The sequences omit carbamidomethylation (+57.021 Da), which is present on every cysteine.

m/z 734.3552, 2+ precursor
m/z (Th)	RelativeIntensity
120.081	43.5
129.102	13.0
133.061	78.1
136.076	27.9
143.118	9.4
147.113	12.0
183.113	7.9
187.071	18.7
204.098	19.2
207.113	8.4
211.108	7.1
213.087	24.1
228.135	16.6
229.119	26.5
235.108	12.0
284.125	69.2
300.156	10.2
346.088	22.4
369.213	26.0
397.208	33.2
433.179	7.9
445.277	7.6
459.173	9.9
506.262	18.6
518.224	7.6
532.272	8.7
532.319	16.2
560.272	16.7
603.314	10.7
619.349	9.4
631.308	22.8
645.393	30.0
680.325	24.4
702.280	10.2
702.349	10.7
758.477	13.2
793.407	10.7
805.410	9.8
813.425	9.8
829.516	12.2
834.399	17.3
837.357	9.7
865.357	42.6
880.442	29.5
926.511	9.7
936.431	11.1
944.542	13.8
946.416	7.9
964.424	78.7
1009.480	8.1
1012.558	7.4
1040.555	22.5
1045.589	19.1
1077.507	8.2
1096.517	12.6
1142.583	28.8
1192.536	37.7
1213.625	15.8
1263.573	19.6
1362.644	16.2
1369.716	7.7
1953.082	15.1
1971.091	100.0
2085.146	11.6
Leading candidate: [-17.0265]-QIFSESLGDDFVK
Confidence in the match: good
Molecular formula: C67H98N14O23; Calculated mass: 1466.6929 Da; Explained intensity: 15%; Cleavages seen: 6 of 12; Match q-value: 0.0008; Measured neutral mass: 1466.696 Da; Residues the ladder does not order: Q1-F3, G8-V12
Peak labels:
147.113 → y1 +K
680.325 → y6
793.407 → y7 +L
397.208 → y7^2+
880.442 → y8 +S
1009.480 → y9 +E
1096.517 → y10 +S
129.102 → y1-H2O
207.113 → b2-H2O
120.081 → immonium F
Looks chimeric with: INPERPFSVLTDAILSGQIK [z=3] - b2 228.135, y4 445.277, y6 645.393, y7 758.477, y8 829.516, y9 944.542, b9 1040.555, y10 1045.589, b12 1369.716, y18 1971.091, y19 2085.146

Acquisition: The proteins had been digested by trypsin. Which instrument? Orbitrap Exploris 480.